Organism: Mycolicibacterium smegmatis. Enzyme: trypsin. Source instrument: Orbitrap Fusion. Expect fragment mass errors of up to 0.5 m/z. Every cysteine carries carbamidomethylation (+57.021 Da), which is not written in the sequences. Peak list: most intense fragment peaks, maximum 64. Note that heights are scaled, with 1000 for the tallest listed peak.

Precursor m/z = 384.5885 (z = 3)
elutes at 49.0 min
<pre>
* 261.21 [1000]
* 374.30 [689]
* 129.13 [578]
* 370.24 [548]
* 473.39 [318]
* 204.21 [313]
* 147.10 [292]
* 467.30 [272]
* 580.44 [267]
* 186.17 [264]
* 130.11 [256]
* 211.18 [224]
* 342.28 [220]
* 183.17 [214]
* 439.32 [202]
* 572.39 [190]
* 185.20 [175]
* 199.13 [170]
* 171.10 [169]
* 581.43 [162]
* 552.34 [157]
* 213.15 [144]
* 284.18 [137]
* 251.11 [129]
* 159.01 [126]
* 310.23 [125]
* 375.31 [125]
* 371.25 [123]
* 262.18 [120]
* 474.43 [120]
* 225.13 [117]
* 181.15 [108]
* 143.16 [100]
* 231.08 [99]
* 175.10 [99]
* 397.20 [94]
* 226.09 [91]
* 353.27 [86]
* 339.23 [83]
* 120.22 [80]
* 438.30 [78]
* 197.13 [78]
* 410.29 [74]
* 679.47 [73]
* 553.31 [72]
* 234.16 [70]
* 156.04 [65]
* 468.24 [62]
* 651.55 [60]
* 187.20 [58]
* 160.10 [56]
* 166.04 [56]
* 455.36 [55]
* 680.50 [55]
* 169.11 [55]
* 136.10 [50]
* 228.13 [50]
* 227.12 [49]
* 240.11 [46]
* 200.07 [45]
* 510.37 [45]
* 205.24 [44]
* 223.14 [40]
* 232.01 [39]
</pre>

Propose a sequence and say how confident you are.
KAGIPLVVLGGK (99%)

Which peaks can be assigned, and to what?
y1-H2O or b3++ (129.13), y1 (147.10), b2-NH3 (183.17), y2 (204.21), b5++ (234.16), y3 (261.21), a4 (342.28), b4-NH3 (353.27), b4 (370.24), b4 13C (371.25), y4 (374.30), y4 13C (375.31), y5-H2O (455.36), b5 (467.30), b5 13C (468.24), y5 (473.39), y5 13C (474.43), y6 (572.39), b6 (580.44), b7 (679.47)

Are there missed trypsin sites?
The number of missed sites is 1: after K1.

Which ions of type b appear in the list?
b4, b5, b6 and b7.